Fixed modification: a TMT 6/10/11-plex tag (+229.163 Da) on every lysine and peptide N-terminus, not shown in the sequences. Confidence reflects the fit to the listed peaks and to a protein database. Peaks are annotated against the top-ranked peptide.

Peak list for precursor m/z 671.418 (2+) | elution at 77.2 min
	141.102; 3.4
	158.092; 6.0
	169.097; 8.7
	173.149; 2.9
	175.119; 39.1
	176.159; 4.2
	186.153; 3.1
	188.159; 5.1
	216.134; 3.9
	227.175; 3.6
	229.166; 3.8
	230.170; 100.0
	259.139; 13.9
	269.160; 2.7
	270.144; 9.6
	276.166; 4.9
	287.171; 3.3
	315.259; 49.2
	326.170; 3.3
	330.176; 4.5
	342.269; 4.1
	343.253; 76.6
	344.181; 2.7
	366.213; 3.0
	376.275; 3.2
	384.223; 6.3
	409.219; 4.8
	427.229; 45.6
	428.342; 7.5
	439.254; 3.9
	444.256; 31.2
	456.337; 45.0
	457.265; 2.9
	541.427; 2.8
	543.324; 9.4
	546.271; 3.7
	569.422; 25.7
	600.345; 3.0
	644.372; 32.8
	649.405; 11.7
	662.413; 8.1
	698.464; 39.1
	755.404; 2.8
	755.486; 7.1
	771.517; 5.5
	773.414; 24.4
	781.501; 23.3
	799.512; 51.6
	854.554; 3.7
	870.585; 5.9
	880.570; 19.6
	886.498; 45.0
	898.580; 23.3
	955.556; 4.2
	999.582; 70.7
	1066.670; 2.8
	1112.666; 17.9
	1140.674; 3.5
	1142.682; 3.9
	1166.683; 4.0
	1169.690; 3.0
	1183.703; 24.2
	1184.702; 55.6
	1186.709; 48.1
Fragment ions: 175.119 (y1 +R), 276.166 (y2 +T), 444.256 (y4 +PA), 543.324 (y5 +V), 644.372 (y6 +T), 773.414 (y7 +E), 886.498 (y8 +L), 999.582 (y9 +I), 343.253 (b1 +I), 456.337 (b2 +I), 569.422 (b3 +L), 698.464 (b4 +E), 799.512 (b5 +T), 898.580 (b6 +V), 1066.670 (b8 +PA), 158.092 (y1-NH3), 259.139 (y2-NH3), 330.176 (y3-NH3), 427.229 (y4-NH3), 755.404 (y7-H2O), 781.501 (b5-H2O), 880.570 (b6-H2O), 315.259 (a1), 428.342 (a2), 541.427 (a3), 771.517 (a5), 870.585 (a6), 662.413 (precursor-H2O++), 141.102 (internal PA-CO), 169.097 (internal PA), 227.175 (internal IL), 270.144 (internal PAT), 326.170 (internal LET-H2O), 344.181 (internal LET), 457.265 (internal ILET), 230.170 (tag ion)
Best hit: IILETVPATR
Posterior probability: 99%
Alternatives: none close
Modified residues: only the fixed ones; Bonds covered: 8 of 9; Neutral mass: 1340.821 Da; Order not shown by the fragments: P7-A8

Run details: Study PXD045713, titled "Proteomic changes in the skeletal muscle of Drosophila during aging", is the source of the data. The analysed material came from Drosophila melanogaster. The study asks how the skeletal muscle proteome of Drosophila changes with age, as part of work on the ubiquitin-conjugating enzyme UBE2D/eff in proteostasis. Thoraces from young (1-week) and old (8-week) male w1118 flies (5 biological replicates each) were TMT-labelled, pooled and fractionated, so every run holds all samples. Sample details: run type: fraction series; strain: w1118; material: thorax (skeletal muscle), male; mixed conditions: age 1 week and 8 weeks; fraction: 4. Digestion: trypsin. Recorded with HCD fragmentation (instrument: Orbitrap Fusion).